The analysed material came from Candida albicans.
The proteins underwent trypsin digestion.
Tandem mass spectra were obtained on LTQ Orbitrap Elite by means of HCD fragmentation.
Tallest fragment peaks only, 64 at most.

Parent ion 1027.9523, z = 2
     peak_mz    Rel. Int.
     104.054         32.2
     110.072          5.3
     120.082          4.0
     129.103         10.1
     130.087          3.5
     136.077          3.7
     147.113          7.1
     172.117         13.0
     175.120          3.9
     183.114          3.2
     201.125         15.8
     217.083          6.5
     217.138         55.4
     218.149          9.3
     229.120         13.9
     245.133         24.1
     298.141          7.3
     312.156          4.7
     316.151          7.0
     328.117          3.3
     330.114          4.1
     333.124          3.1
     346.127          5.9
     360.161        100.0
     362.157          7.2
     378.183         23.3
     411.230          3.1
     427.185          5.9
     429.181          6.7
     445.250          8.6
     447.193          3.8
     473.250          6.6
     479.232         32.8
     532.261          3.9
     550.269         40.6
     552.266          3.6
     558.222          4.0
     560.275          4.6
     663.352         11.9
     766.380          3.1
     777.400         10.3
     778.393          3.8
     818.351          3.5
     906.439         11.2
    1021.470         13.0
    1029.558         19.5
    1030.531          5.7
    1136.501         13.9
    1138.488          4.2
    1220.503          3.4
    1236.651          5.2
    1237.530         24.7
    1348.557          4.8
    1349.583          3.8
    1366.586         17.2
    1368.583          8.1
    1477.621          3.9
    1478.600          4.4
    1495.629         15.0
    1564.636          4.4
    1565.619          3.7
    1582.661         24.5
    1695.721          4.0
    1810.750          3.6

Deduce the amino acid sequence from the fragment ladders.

The 2+ precursor ion, m/z 1027.9523, has neutral mass 2053.890 Da.

y series, reading in from the C-terminus, initial value water plus a proton (19.018):
y1 147.113: +128.095 = K
y2 218.149: +71.036 = A
y3 378.183: +160.034 = C(+57.02)
y4 479.232: +101.049 = T
y5 550.269: +71.037 = A
y6 663.352: +113.083 = L/I
y7 777.400: +114.048 = N
y8 906.439: +129.039 = E
y9 1021.470: +115.031 = D
y10 1136.501: +115.031 = D
y11 1237.530: +101.029 = T
y12 1366.586: +129.056 = E
y13 1495.629: +129.043 = E
y14 1582.661: +87.032 = S
MH+ exceeds the last y ion by 472.24, corresponding to residues not identified by this step

The b ions, taken from the N-terminus, build up from a proton (1.007):
b2 245.133: +244.126 = perhaps F + P, or L/I + M (order unknown)
b3 360.161: +115.028 = D
b4 473.250: +113.089 = L/I
b5 560.275: +87.025 = S
b7 818.351: +258.076 = a mass that would fit E + E

Together the steps give (244.126 Da)DLSEETDDENLATC[Carbamidomethyl]AK, with each open stretch written as its mass. L is written for L/I.

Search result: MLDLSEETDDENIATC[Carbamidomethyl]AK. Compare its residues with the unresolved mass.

244.126 Da is ML, whose residues add up to 244.125.
The whole peptide comes to 2053.882 Da, against 2053.890 measured.

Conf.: confident
Peak identities: 104.054 -> immonium M | 129.103 -> y1-18 | 130.087 -> y1-17 | 147.113 -> y1 | 201.125 -> y2-17 | 217.083 -> int SE | 217.138 -> a2 | 218.149 -> y2 | 229.120 -> int LD | 245.133 -> b2 | 298.141 -> int DLS-18 | 316.151 -> int DLS | 328.117 -> int SEE-18 | 333.124 -> int ATC[Carbamidomethyl] | 346.127 -> int SEE | 360.161 -> b3 | 378.183 -> y3 | 445.250 -> a4 | 473.250 -> b4 | 479.232 -> y4 | 532.261 -> y5-18 | 550.269 -> y5 | 560.275 -> b5 | 663.352 -> y6 | 777.400 -> y7 | 818.351 -> b7 | 906.439 -> y8 | 1021.470 -> y9 | 1136.501 -> y10 | 1220.503 -> y11-17 | 1237.530 -> y11 | 1348.557 -> y12-18 | 1366.586 -> y12 | 1477.621 -> y13-18 | 1478.600 -> y13-17 | 1495.629 -> y13 | 1564.636 -> y14-18 | 1565.619 -> y14-17 | 1582.661 -> y14 | 1695.721 -> y15 | 1810.750 -> y16